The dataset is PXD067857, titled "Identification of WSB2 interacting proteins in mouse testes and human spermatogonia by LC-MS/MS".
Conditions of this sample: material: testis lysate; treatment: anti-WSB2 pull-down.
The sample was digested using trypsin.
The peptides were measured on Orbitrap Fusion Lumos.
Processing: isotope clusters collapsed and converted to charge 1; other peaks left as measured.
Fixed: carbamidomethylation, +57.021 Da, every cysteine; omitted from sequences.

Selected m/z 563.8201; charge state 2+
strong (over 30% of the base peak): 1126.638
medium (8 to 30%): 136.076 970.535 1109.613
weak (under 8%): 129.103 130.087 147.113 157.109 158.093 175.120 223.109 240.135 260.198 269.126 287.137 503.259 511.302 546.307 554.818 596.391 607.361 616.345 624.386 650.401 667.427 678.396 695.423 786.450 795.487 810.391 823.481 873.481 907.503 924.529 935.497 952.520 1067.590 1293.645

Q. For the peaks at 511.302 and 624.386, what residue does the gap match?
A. The peaks are 113.084 apart, matching leucine or isoleucine (L/I) with residue mass 113.084.

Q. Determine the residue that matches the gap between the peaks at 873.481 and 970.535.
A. The observed gap, 97.054, agrees with the residue mass of proline (P), 97.053.

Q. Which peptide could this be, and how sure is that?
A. RPSGLLAQER
Conf.: firm, 99%

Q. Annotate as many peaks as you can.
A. 175.120 y1, 503.259 y4, 616.345 y5, 786.450 y7, 873.481 y8, 970.535 y9, 511.302 b5, 624.386 b6, 695.423 b7, 823.481 b8, 952.520 b9, 157.109 y1-18, 158.093 y1-17, 287.137 y2-17, 607.361 b6-17, 678.396 b7-17, 935.497 b9-17, 596.391 a6, 667.427 a7, 795.487 a8, 924.529 a9, 554.818 parent-18^2, 1126.638 parent